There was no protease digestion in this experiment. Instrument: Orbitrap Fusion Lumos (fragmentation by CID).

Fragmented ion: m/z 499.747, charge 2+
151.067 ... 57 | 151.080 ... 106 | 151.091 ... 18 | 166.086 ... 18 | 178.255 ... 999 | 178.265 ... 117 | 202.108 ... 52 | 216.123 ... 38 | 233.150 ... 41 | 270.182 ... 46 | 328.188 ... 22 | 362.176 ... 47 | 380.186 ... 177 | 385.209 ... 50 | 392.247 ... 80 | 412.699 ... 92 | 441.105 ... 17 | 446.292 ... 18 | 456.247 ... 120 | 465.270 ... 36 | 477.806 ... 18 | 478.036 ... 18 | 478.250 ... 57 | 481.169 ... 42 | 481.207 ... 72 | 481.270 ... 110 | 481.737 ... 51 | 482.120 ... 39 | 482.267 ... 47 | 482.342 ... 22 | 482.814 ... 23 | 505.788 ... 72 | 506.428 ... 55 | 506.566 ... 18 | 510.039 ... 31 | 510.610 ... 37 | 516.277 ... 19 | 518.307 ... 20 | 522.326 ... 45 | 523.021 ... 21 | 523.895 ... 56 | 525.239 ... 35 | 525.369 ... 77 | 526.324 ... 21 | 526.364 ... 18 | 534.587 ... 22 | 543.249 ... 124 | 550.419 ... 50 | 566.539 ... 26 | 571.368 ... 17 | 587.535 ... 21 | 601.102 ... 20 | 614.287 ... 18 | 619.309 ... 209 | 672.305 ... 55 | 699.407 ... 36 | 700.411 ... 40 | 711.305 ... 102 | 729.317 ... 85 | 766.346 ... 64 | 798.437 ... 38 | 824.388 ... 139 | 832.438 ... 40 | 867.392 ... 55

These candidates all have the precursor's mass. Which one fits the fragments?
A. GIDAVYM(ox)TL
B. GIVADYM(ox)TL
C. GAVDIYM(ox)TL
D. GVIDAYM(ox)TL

Option D. Matching the b and y ions to the spectrum gives 7 for A, 9 for B, 7 for C and 11 for D.

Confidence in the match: very strong, 99%
Annotated peaks: 233.15 y(2) | 380.19 y(3) | 543.25 y(4) | 614.29 y(5) | 729.32 y(6) | 270.18 b(3) | 385.21 b(4) | 456.25 b(5) | 619.31 b(6) | 766.35 b(7) | 867.39 b(8) | 362.18 y(3)-H2O | 525.24 y(4)-H2O | 711.31 y(6)-H2O | 824.39 y(7)-H2O | 328.19 int. VID